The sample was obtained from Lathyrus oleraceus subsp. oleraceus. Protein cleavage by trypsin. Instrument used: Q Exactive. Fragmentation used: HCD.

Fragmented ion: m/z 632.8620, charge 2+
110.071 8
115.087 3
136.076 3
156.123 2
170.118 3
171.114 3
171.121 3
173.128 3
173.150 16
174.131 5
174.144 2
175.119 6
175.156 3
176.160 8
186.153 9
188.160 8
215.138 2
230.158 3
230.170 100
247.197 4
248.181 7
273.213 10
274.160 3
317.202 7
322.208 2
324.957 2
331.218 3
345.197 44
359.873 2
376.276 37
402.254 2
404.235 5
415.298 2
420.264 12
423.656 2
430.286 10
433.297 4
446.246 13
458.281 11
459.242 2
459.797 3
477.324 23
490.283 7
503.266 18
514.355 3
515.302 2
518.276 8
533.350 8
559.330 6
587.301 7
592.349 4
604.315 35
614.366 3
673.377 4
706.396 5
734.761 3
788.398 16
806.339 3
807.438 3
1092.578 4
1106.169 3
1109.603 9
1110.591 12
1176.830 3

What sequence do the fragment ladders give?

Converting the precursor at m/z 632.8620 (2+) to neutral mass gives 1263.709 Da.

y ladder as read from the C-terminus, with water plus a proton (19.018) as the base:
y1 376.276: +357.258 = K(+229.16)
y2 477.324: +101.048 = T
y3 592.349: +115.025 = D
y4 706.396: +114.047 = N
y5 807.438: +101.042 = T
Gap between the last y ion and the whole peptide (MH+): 457.28 = possibly D + L/I, or E + V, after taking off the terminal +229.16 (order not shown)

b ions, from the N-terminus, starting at a proton (1.007):
b1 345.197: +344.190 = D with the terminal +229.16
b2 458.281: +113.084 = L/I
b3 559.330: +101.049 = T
b4 673.377: +114.047 = N
b5 788.398: +115.021 = D
What remains between the final b ion and the whole peptide (MH+, less water)? 458.31 = possibly K(+229.16) + T (order not shown)

The peptide assignment is [TMT6plex]-DITNDTK[TMT6plex], for which the calculated mass is 1263.708 Da. Note that the steps do not separate L from I.

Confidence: very strong, 99%
What each peak is: y1 +K[TMT6plex] 376.28, y2 +T 477.32, y3 +D 592.35, y4 +N 706.40, y5 +T 807.44, b1 +[TMT6plex]-D 345.20, b2 +I 458.28, b3 +T 559.33, b4 +N 673.38, b5 +D 788.40, a1 317.20, a2 430.29, tag ion 230.17